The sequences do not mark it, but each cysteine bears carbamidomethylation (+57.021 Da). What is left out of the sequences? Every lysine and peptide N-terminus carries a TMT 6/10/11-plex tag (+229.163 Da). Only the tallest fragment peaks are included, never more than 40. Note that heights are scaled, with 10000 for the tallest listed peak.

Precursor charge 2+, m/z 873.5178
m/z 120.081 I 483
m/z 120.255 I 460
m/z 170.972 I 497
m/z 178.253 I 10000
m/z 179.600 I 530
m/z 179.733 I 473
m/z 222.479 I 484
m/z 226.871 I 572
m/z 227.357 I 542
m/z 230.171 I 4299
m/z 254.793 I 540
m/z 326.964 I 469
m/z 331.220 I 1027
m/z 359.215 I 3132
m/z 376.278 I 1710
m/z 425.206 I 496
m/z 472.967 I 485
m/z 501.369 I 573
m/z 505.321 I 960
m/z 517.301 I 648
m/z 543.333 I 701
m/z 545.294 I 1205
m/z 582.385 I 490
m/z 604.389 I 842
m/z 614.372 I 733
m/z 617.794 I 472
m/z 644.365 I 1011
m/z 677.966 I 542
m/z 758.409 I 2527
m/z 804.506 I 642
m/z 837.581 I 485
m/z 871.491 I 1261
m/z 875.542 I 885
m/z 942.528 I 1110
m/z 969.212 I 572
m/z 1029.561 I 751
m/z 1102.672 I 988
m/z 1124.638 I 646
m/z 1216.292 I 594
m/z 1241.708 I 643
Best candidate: EWVNLASIVEK
Confidence in the match: 99%
Other possibilities: nothing close
Mods: only the fixed ones | Share of listed intensity explained: 53% | Backbone bonds with an ion: 10 of 10 | Protein match: Endolytic murein transglycosylase (mltG, B8FQB6) | Organism: Desulfitobacterium hafniense
Fragment matches: 230.171 intact tag, 331.220 a1+, 359.215 b1+, 376.278 y1+, 505.321 y2+, 517.301 a2+, 545.294 b2+, 604.389 y3+, 644.365 b3+, 758.409 b4+, 804.506 y5+, 871.491 b5+, 875.542 y6+, 942.528 b6+, 1029.561 b7+, 1102.672 y8+, 1124.638 b8-H2O+, 1241.708 b9+

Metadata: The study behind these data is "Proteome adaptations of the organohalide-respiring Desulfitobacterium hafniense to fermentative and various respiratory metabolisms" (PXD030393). This sample is of Desulfitobacterium hafniense DCB-2 origin. Experimental condition: strain: DCB-2; material: cells; extract: OFF-Gel peptide fraction; fraction: 02. Protease for the digest: trypsin. Instrument: Orbitrap Fusion Lumos, HCD.